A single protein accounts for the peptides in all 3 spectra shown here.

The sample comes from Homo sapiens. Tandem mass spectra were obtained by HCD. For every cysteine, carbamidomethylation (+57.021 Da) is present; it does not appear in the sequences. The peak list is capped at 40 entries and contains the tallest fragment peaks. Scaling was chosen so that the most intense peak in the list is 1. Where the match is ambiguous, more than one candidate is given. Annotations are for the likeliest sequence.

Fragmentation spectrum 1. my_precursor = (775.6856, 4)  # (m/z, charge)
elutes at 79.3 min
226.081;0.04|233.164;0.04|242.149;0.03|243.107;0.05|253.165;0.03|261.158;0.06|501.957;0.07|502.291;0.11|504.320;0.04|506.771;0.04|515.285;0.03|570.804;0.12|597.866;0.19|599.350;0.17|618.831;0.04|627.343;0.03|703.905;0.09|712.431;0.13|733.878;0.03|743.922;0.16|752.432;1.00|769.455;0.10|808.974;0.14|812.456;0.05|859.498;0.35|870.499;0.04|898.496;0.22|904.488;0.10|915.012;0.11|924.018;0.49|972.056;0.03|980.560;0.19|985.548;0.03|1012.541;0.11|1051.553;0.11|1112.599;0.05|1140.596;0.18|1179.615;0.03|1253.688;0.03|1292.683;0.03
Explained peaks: y7 (812.456) | y10++ (597.866) | y12++ (703.905) | y13++ (752.432) | y13+++ (501.957) | y14++ (808.974) | y15++ (859.498) | y16++ (924.018) | y17++ (980.560) | b5 (599.350) | b6 (712.431) | b7 (769.455) | b8 (898.496) | b9 (1012.541) | b9++ (506.771) | b10 (1140.596) | b10++ (570.804) | b11 (1253.688) | b11++ (627.343) | y13-NH3++ (743.922) | y16-H2O++ (915.012) | y17-NH3++ (972.056) | b2-NH3 (253.165) | b11-NH3++ (618.831) | b13-NH3++ (733.878) | a8 (870.499) | a10 (1112.599) | internal QL (242.149) | internal NQ (243.107) | y13+++ 13C (502.291)
Ranking:
1. LRTLDLGENQLETLPPDLLRGPLQLER (almost certain, 99%)

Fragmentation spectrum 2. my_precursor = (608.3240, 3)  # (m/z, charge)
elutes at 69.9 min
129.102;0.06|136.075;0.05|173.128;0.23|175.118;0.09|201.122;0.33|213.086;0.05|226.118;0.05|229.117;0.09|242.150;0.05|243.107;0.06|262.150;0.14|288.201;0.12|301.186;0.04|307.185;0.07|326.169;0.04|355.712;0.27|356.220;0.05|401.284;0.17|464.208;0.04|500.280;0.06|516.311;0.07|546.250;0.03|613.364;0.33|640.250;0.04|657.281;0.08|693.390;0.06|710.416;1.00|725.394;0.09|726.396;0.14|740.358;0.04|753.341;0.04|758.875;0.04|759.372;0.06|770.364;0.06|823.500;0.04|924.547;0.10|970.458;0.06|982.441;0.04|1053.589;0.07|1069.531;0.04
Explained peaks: y1 (175.118) | y2 (288.201) | y3 (401.284) | y4 (516.311) | y5 (613.364) | y5++ (307.185) | y6 (710.416) | y6++ (355.712) | y7 (823.500) | y8 (924.547) | y9 (1053.589) | b2 (229.117) | b6 (657.281) | b7 (770.364) | y6-NH3 (693.390) | b6-NH3 (640.250) | b7-NH3 (753.341) | b9-H2O (982.441) | a2 (201.122) | internal PD (213.086) | internal QL (242.150) | internal NQ (243.107) | internal PDL (326.169)
Ranking:
1. DLGENQLETLPPDLLR (almost certain, 99%)

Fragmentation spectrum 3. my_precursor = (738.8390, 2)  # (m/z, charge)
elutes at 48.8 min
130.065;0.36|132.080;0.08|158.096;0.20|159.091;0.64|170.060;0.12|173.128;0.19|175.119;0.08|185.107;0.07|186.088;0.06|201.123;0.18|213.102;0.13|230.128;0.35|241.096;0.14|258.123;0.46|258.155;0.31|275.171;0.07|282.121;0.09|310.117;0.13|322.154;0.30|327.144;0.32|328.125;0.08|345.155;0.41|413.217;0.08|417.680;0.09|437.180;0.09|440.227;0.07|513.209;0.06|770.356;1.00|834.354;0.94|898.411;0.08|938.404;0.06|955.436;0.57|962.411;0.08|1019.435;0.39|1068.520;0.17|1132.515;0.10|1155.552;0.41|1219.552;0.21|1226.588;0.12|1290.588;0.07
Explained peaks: y1 (175.119) | y2 (322.154) | y3 (437.180) | y6 (834.354) | y6++ (417.680) | y7 (962.411) | y8 (1019.435) | y9 (1132.515) | y10 (1219.552) | y11 (1290.588) | b2 (258.123) | b3 (345.155) | y2-CH4SO (258.155) | y6-CH4SO (770.356) | y7-CH4SO (898.411) | y8-CH4SO (955.436) | y9-CH4SO (1068.520) | y10-CH4SO (1155.552) | y11-CH4SO (1226.588) | b3-H2O (327.144) | b4-H2O (440.227) | a2 (230.128) | internal SL-CO (173.128) | internal GQ (186.088) | internal SL (201.123) | internal PNWD (513.209) | imm W (159.091)
Ranking:
1. WASLGQPNWDM[Oxidation]R (almost certain, 99%)

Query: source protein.
Leucine-rich alpha-2-glycoprotein (LRG1, P02750).

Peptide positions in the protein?
LRTLDLGENQLETLPPDLLRGPLQLER (190-216), DLGENQLETLPPDLLR (194-209), WASLGQPNWDMR (280-291).

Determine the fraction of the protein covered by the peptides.
11% of the protein: 39 of 347 residues.